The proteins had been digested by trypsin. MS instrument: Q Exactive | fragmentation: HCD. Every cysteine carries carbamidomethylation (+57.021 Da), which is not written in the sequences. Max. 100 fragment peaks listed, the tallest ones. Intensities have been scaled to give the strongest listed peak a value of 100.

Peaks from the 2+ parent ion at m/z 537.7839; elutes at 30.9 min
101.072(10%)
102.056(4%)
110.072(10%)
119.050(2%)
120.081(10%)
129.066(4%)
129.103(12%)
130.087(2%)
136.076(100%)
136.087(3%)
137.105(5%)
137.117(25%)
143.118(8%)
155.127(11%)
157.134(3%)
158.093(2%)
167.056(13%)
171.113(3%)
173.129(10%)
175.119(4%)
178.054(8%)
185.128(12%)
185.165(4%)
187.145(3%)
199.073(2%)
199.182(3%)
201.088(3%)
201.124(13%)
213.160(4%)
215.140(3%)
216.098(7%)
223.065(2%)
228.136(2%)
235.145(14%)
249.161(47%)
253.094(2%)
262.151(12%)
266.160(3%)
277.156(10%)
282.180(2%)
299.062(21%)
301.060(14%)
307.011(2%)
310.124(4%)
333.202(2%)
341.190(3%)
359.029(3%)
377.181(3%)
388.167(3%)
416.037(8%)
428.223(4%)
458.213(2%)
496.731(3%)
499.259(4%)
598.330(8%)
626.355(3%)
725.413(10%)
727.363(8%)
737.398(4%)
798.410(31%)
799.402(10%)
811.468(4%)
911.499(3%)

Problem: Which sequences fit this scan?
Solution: YLAEVASGEK[+8.0142] (99%)

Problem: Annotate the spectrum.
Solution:
mz,ion
155.127,y1 +K[+8.0142]
341.190,y3 +GE
428.223,y4 +S
499.259,y5 +A
598.330,y6 +V
727.363,y7 +E
798.410,y8 +A
911.499,y9 +L
277.156,b2 +YL
137.117,y1-H2O
266.160,y2-H2O
249.161,a2
143.118,internal-VA-CO
157.134,internal-LA-CO
171.113,internal-VA
185.128,internal-LA
201.088,internal-AE
216.098,internal-ASG
102.056,imm(E)
136.076,imm(Y)

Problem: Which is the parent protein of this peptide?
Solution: 14-3-3 protein eta (YWHAH, Q04917, Homo sapiens), residues 133 to 142.

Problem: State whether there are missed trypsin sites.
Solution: Missed cleavages: none.